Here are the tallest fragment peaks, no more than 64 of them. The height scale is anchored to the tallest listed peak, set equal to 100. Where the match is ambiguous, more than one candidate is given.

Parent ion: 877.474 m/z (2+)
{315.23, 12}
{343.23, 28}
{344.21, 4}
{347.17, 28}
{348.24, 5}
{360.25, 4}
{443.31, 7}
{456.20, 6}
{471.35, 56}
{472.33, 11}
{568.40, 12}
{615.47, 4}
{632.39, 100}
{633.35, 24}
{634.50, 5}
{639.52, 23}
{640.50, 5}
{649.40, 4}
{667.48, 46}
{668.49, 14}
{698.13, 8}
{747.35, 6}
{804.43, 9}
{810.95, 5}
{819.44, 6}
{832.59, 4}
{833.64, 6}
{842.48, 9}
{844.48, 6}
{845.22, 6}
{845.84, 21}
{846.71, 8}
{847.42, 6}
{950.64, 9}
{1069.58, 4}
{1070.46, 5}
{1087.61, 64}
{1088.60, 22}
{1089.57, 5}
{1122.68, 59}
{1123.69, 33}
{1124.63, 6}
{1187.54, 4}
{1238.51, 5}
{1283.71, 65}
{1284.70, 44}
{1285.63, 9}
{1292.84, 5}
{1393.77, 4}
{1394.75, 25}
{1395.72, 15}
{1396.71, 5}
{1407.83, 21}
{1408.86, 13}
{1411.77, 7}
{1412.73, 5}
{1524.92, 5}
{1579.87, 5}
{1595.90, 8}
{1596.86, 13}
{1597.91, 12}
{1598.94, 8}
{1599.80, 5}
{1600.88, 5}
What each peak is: 347.17 = y3 | 632.39 = y6 | 747.35 = y7 | 804.43 = y8 | 1087.61 = y10 | 1283.71 = y12 | 1411.77 = y13 | 343.23 = b1 | 471.35 = b2 | 568.40 = b3 | 667.48 = b4 | 950.64 = b6 | 1122.68 = b8 | 1292.84 = b10 | 1407.83 = b11 | 1579.87 = b13 | 615.47 = y6-17 | 1069.58 = y10-18 | 1070.46 = y10-17 | 1393.77 = y13-18 | 1394.75 = y13-17 | 649.40 = b4-18 | 315.23 = a1 | 443.31 = a2 | 639.52 = a4 | 472.33 = b2 M+1 | 633.35 = y6 M+1 | 668.49 = b4 M+1 | 1088.60 = y10 M+1 | 1123.69 = b8 M+1 | 1284.70 = y12 M+1 | 1395.72 = y13-17 M+1 | 1408.86 = b11 M+1 | 1412.73 = y13 M+1
Proposed peptide: (tmt)-IQPVPWGDGIDTAR, 99%
Mods: a TMT 6/10/11-plex tag on the N-terminus; Theoretical neutral mass: 1752.9362 Da; Explained intensity: 79%; Cleavages seen: 10 of 13; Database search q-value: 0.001; Neutral mass: 1752.933 Da; Residues the ladder does not order: P5-W6, G9-I10, T12-A13

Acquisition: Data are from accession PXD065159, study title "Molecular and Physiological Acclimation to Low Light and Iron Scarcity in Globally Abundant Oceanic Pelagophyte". The specimen is from Pelagomonas calceolata. Conditions of this sample: strain: CCMP1756; material: cells; medium: Aquil synthetic seawater; mixed conditions: iron replete, deplete and resupply at high and low light, day and night, plus pooled reference; fraction: 10. The peptides result from digestion with trypsin. Data were collected with CID fragmentation on LTQ Orbitrap Velos. Expect fragment mass errors of up to 0.5 m/z.